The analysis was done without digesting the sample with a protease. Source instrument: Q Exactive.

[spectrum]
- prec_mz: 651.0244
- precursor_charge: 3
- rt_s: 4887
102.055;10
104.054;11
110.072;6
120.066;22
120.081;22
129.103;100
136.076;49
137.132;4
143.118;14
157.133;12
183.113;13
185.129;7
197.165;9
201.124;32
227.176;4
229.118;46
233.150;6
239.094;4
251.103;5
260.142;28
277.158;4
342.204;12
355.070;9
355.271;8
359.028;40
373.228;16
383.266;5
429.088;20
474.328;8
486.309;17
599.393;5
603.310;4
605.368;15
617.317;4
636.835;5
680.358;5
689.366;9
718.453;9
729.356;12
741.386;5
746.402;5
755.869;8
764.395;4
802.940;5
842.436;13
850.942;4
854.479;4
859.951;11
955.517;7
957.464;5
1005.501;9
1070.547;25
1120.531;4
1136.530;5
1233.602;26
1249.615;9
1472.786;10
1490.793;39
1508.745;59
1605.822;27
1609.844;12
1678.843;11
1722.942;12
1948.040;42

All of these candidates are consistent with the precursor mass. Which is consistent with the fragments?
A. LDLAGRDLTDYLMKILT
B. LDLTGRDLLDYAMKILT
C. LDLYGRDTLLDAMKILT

A = LDLAGRDLTDYLMKILT. The matched b and y ions number 17 for A, 10 for B and 10 for C.

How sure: 99%
Fragment matches: y1-18 (102.055), imm. M (104.054), y1 (120.066), imm. Y (136.076), a2 (201.124), b2 (229.118), y2 (233.150), b3 (342.204), internal-KIL (355.271), internal-LMK (373.228), y4 (474.328), internal-LMKI (486.309), y5 (605.368), b11^2 (617.317), y6 (718.453), b7 (741.386), b15-18^2 (850.942), b8 (854.479), b15^2 (859.951), b9 (955.517), b10 (1070.547), b11 (1233.602), b14 (1605.822), y14 (1609.844), y15 (1722.942)